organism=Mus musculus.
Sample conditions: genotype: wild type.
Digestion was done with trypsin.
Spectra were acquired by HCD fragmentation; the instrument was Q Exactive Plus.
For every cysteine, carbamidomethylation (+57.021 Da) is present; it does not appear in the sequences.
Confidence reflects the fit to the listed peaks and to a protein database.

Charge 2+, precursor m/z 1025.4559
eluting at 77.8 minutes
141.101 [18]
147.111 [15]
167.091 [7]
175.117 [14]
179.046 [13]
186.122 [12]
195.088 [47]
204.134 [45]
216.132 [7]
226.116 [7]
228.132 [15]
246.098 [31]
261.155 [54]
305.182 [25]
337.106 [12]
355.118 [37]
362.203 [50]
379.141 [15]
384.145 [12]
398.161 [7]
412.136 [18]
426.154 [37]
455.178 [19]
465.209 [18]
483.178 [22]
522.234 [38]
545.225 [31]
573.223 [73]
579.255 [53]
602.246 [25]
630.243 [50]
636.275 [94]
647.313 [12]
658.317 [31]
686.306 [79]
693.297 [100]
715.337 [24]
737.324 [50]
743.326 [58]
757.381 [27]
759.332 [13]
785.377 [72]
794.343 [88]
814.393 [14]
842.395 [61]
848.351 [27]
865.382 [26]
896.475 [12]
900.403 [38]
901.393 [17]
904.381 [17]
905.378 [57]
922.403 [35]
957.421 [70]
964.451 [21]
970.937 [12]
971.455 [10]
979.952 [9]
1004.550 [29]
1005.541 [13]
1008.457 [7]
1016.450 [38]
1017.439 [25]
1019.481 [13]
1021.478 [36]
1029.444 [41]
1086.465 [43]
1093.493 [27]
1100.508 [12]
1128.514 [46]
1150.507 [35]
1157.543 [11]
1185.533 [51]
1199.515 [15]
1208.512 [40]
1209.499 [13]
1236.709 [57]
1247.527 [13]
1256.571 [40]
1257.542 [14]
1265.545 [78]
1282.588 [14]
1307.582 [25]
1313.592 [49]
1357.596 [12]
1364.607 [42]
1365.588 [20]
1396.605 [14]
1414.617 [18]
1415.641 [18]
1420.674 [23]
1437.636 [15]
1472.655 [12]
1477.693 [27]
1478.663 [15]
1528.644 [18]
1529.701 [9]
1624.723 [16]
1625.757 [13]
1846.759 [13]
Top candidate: unidentified